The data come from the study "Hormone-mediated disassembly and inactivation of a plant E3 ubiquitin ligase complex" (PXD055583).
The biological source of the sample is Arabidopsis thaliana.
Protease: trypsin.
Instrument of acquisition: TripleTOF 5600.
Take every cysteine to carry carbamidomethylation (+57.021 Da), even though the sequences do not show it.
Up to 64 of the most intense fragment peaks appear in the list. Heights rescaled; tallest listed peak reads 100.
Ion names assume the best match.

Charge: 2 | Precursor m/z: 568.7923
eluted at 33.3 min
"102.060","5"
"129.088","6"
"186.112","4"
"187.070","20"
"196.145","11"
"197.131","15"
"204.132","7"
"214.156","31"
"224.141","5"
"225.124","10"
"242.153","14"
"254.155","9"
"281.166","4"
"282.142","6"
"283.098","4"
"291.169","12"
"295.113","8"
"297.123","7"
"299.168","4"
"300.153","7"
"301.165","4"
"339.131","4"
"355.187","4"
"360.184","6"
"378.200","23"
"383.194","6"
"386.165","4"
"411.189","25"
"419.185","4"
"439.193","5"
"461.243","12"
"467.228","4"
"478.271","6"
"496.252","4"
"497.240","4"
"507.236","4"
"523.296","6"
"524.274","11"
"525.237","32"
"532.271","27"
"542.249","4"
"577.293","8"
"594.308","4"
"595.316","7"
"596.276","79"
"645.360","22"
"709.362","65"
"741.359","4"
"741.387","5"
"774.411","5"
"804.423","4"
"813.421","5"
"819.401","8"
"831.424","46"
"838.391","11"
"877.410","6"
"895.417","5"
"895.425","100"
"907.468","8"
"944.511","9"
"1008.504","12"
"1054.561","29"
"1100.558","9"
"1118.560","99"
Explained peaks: 204.132 y2, 291.169 y3, 378.200 y4, 525.237 y5, 596.276 y6, 709.362 y7, 355.187 y7++, 838.391 y8, 895.417 y9, 1008.504 y10, 242.153 b2, 299.168 b3, 360.184 y4-H2O, 507.236 y5-H2O, 645.360 y7-CH4SO, 831.424 y9-CH4SO, 877.410 y9-H2O, 944.511 y10-CH4SO, 496.252 y10-NH3++, 224.141 b2-H2O, 225.124 b2-NH3, 281.166 b3-H2O, 282.142 b3-NH3, 411.189 b4-NH3, 523.296 b5-H2O, 524.274 b5-NH3, 595.316 b6-NH3, 741.359 b7-H2O, 214.156 a2
Putative peptide: QLGELAM[Oxidation]SSGK [0.99]
Formula: C46H81N13O18S; Precursor mass error: +13.8 ppm; Neutral mass: 1135.570 Da